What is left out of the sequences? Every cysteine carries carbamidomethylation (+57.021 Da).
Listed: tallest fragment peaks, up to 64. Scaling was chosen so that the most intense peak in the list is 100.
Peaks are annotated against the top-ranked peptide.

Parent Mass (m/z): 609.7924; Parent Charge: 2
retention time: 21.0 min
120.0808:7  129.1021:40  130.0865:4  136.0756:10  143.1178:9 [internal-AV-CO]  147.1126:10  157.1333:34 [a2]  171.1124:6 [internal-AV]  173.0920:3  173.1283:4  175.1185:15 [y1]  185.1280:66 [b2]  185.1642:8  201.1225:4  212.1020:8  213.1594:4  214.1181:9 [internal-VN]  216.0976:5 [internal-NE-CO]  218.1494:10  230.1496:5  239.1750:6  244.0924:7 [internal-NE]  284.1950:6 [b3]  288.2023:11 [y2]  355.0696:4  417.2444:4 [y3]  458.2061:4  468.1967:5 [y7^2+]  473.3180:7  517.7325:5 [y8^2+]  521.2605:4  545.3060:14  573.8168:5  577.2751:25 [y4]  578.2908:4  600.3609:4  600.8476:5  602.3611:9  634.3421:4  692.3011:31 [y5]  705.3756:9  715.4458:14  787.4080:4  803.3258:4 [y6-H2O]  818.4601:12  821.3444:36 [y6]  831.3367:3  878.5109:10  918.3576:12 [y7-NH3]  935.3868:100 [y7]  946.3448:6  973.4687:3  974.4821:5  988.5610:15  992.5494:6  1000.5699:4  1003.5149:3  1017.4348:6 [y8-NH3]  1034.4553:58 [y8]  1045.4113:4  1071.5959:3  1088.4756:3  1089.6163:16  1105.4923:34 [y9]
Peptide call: IAVNEDCELR (almost certain, 99%)
Calculated monoisotopic mass: 1217.5710 Da
Error: -0.6 ppm
Bonds covered: 9 of 9
Source protein: mitogen-activated protein kinase (Mapk14, A0A2B4SN45)
Residues: 156-165
Taxon: Stylophora pistillata
Measured neutral mass: 1217.570 Da

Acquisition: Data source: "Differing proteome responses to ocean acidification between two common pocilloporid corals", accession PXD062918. Taxonomy: Stylophora pistillata. Tissue lysed in 5% SDS buffer with grinding and sonication, reduced (DTT), alkylated (IAA), ethanol-precipitated, digested with trypsin, C18 SPE desalted; label-free LC-MS/MS on Q Exactive HF (P. damicornis) and Orbitrap Fusion Lumos. Sample conditions: material: whole body tissue; treatment: seawater pCO2 ~940 ppm; time: 62 days; medium: seawater at 28 C; method: Q Exactive HF, label-free. Protein digestion was performed with trypsin. Precursors were fragmented using HCD.